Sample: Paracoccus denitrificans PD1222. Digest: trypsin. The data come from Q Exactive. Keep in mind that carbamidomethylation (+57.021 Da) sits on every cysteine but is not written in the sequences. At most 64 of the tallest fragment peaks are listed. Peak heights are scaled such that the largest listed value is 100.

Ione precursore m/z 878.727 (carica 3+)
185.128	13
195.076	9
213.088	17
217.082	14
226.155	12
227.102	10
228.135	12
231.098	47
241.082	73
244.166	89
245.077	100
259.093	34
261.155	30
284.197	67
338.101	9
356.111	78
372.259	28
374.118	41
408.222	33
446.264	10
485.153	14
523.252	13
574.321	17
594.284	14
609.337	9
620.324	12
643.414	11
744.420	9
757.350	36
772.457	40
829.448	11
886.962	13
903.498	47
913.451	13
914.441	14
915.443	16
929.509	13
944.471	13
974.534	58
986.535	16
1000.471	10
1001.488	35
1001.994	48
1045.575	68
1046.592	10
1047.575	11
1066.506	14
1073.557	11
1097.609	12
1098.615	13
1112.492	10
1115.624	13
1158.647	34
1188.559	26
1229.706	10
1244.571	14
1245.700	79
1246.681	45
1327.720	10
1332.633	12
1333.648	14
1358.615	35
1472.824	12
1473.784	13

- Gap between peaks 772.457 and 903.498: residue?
  The spacing of 131.041 matches methionine (M), whose residue mass is 131.040.

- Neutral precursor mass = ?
  2633.159 Da = 3 × (m/z − 1.00728).

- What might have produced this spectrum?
  EEDEEDDDGQNLSLAAMEASLKPK
P(correct): 0.99

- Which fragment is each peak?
  - internal ED, 245.077
- y2, 244.166
- y12, 1245.700
- b3-H2O, 356.111
- b2-H2O, 241.082
- y10, 1045.575
- y9, 974.534
- y19++, 1001.994
- y8, 903.498
- a2, 231.098
- b3, 374.118
- y7, 772.457
- b2, 259.093
- y11, 1158.647
- y3, 372.259
- y22++, 1188.559
- y23-NH3++, 1244.571
- b4-H2O, 485.153
- y20++, 1066.506
- internal ED-CO, 217.082
- y18++, 944.471
- internal LA, 185.128
- y17++, 886.962
- y2-H2O, 226.155
- internal NL, 228.135
- y14, 1472.824
- y6, 643.414
- y16++, 829.448
Likely interfering peptide: IGILNDQSGVYADFGGK, 2+, precursor 877.44. Ions: y3 261.155, b3 284.197, y4 408.222, y5 523.252, y6 594.284, y7 757.350, y10 1000.471